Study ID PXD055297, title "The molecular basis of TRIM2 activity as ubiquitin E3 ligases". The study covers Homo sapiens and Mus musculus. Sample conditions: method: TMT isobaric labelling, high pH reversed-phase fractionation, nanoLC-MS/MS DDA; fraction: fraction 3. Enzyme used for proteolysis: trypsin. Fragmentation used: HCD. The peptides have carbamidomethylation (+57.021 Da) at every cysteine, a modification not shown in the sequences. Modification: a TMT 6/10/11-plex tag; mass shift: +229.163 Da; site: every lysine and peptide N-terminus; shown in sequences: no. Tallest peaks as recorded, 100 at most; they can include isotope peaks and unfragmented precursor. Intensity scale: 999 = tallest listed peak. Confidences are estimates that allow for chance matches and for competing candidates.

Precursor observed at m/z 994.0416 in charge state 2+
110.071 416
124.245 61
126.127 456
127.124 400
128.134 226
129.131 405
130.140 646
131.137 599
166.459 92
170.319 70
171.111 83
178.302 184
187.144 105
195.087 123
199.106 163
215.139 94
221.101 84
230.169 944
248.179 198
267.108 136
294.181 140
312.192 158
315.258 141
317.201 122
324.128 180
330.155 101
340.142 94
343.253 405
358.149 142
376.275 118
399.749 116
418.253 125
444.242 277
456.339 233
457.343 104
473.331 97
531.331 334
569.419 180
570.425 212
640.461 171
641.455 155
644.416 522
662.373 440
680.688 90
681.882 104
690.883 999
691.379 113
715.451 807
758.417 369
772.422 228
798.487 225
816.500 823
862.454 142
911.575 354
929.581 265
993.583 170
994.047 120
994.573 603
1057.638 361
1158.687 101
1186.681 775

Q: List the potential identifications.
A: STLLATIQEHGYPTIN
Assignment confidence: 99%
Other possibilities: none close

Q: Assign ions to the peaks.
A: 444.242 is y(4) | 317.201 is b(1) | 531.331 is b(3) | 644.416 is b(4) | 715.451 is b(5) | 816.500 is b(6) | 929.581 is b(7) | 1057.638 is b(8) | 1186.681 is b(9) | 662.373 is b(10)^2+ | 690.883 is b(11)^2+ | 772.422 is b(12)^2+ | 798.487 is b(6)-H2O | 911.575 is b(7)-H2O | 681.882 is b(11)-H2O^2+ | 862.454 is b(14)-H2O^2+ | 1158.687 is a(9) | 171.111 is int. PT-CO | 187.144 is int. TL-CO | 195.087 is int. HG | 199.106 is int. PT | 215.139 is int. TL | 267.108 is int. EH | 294.181 is int. PTI-H2O | 312.192 is int. PTI | 324.128 is int. EHG | 358.149 is int. HGY | 110.071 is imm(H) | 230.169 is cleaved tag | 126.127 is reporter ion | 127.124 is reporter ion | 128.134 is reporter ion | 129.131 is reporter ion | 130.140 is reporter ion | 131.137 is reporter ion | 691.379 is b(11)^2+ isotope

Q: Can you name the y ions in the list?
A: y4.

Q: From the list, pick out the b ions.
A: b1, b3, b4, b5, b6, b7, b8, b9, b10, b11 and b12.

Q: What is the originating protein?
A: Gephyrin (GPHN, Q9NQX3, Homo sapiens), residues 528 to 543 (not unique: other genes encoding it, 1).

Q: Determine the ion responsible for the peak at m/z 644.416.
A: That's b(4) at m/z 644.416, in other words the first 4 residues (STLL), charge 1+.